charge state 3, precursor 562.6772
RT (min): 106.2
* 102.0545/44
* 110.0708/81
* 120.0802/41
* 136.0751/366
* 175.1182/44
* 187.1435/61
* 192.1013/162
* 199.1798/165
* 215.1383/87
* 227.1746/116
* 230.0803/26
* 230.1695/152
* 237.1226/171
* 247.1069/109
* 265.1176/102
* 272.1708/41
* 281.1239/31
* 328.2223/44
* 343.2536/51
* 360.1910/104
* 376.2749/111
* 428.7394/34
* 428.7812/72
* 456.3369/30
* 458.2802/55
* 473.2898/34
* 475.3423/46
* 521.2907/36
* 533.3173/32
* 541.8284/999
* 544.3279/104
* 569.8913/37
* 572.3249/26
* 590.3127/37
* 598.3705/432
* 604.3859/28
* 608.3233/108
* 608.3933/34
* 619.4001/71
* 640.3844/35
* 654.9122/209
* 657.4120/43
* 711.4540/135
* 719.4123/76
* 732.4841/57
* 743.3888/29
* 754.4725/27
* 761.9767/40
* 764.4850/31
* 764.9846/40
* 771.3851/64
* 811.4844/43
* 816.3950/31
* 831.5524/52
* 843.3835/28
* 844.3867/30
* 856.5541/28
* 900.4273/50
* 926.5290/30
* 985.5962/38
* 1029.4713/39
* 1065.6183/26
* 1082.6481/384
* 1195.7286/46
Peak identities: 175.1182 -> y1 +R | 272.1708 -> y2 +P | 856.5541 -> y5 +NLK(tmt) | 428.7812 -> y5++ | 985.5962 -> y6 +E | 1082.6481 -> y7 +P | 541.8284 -> y7++ | 1195.7286 -> y8 +I | 598.3705 -> y8++ | 654.9122 -> y9++ +I | 711.4540 -> y10++ +I | 761.9767 -> y11++ +T | 265.1176 -> b2 +YT | 1065.6183 -> y7-NH3 | 533.3173 -> y7-NH3++ | 247.1069 -> b2-H2O | 360.1910 -> b3-H2O | 237.1226 -> a2 | 187.1435 -> int(TI-CO) | 199.1798 -> int(II-CO) | 215.1383 -> int(TI) | 227.1746 -> int(II) | 328.2223 -> int(TII) | 811.4844 -> int(PENLK(tmt)) | 102.0545 -> imm. E | 136.0751 -> imm. Y | 230.1695 -> tag ion
Match: YTIIIPENLK(tmt)PR 99%
Modifications: a TMT 6/10/11-plex tag on K10
Chemical formula: C76[13C]4H133N18[15N]O20
Cleavages seen: 9 of 11
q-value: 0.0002
Source protein: Iron-responsive element-binding protein 1 (ACO1, A0ABI7X6T6)
Observed mass: 1685.010 Da
Order taken from the database: N8-K10

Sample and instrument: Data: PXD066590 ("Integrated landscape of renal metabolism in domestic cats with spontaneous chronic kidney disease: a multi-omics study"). The specimen is from Felis catus. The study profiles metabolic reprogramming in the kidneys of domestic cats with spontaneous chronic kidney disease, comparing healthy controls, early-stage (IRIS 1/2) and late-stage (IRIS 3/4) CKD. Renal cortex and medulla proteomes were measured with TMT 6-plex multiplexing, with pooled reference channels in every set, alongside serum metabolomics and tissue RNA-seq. Experimental condition: material: kidney cortex. Enzyme used for proteolysis: trypsin. MS/MS acquired on Orbitrap Fusion Lumos.